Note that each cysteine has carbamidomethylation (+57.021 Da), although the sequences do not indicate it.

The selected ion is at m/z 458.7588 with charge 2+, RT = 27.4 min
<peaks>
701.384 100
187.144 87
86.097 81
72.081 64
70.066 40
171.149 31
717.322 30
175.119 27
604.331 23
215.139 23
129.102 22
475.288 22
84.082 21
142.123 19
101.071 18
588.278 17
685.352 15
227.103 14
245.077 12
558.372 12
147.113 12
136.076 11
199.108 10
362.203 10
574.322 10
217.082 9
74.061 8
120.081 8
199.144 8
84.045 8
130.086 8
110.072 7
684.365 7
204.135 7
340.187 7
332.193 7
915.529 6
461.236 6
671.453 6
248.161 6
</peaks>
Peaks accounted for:
a1+	74.061
immonium E-H2O	84.045
immonium K-NH3	84.082
immonium L/I	86.097
immonium Q	101.071
y1-H2O+	129.102
y1-NH3+	130.086
y1+	147.113
a2+	187.144
y2+	204.135
b2+	215.139
y3+	332.193
y4+	461.236
y5+	574.322
y6-H2O+	684.365
y6-NH3+	685.352
Suggested sequence: TLQLEQGK
Reliability: high
Mods: none
Molecular formula: C39H69N11O14
Calculated monoisotopic mass: 915.5025 Da
Intensity explained: 41%
Protein match: Pyrophosphate--fructose 6-phosphate 1-phosphotransferase (pfp, A0A0B7GS32)
Location: 545-552
Order taken from the database: T1-L2
Probable co-eluting peptide: ITPELNTK, 2+, precursor 458.26. Ions: y2+ 248.161, y3+ 362.203, y4+ 475.288, y5+ 604.331, y6+ 701.384

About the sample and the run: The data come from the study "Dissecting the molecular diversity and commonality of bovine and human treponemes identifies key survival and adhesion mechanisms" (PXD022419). Protease for the digest: trypsin. Instrument of acquisition: Q Exactive.